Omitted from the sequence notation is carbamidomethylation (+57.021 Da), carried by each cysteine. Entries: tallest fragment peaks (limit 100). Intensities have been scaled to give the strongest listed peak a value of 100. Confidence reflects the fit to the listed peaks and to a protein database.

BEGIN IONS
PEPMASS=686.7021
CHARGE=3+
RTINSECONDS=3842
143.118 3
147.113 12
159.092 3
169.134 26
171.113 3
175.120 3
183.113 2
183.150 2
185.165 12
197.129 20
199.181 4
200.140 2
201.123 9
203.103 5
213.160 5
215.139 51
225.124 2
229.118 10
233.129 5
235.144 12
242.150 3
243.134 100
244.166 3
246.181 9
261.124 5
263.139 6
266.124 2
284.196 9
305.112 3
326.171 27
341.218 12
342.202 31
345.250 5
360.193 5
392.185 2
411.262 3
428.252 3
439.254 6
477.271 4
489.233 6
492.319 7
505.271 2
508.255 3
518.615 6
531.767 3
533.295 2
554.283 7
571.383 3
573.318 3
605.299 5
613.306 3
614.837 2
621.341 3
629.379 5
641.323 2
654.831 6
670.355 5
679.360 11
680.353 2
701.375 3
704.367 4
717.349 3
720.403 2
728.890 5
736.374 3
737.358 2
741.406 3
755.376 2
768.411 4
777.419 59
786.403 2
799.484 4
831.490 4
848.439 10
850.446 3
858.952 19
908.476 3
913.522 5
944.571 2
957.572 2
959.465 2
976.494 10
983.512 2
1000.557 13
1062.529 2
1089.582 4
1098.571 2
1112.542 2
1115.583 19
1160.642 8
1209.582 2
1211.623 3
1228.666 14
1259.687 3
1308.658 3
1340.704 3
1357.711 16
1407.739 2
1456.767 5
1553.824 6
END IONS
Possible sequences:
* IEVYPVEIDSNLGHFVVK | 0.99
PTMs: none
Intensity explained: 72%
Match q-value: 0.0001
Protein: Moesin/ezrin/radixin homolog 1 (PSYICH_LOCUS12471, A0A9P0D1A4)
Residues: 810-827
Order taken from the database: I1-E2, L12-G13
Assigned peaks:
y1: 147.113
internal PV-CO: 169.134
internal PV: 197.129
internal EV-CO: 201.123
a2: 215.139
b2-H2O: 225.124
internal EV: 229.118
internal YP-CO: 233.129
internal VY-CO: 235.144
b2: 243.134
y2: 246.181
internal YP: 261.124
internal VY: 263.139
internal PVE: 326.171
b3: 342.202
y3: 345.250
internal VYP: 360.193
internal PVEI: 439.254
a4: 477.271
internal EVYP: 489.233
y4: 492.319
b4: 505.271
internal PVEID: 554.283
y11^2+: 614.837
y5: 629.379
y12-H2O^2+: 670.355
y12^2+: 679.360
y13^2+: 728.890
y14-H2O^2+: 768.411
y14^2+: 777.419
y7: 799.484
y15-NH3^2+: 850.446
y15^2+: 858.952
y16^2+: 908.476
y8: 913.522
y9: 1000.557
y10: 1115.583
y11: 1228.666
y12: 1357.711
y13: 1456.767
y14: 1553.824
Apparently also in the isolation window: IGLIQFCISPPK, charge 2, m/z 686.89; its peaks: b2 171.113, y2 244.166, b3 284.196, y3 341.218, y4 428.252, y8 976.494, y9 1089.582, y11 1259.687

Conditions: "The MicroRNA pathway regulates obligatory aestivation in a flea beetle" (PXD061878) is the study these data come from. Organism of origin: Psylliodes chrysocephalus. The sample: material: whole body, adult females (pool of 4). The peptides result from digestion with trypsin. These are HCD spectra acquired on Q Exactive.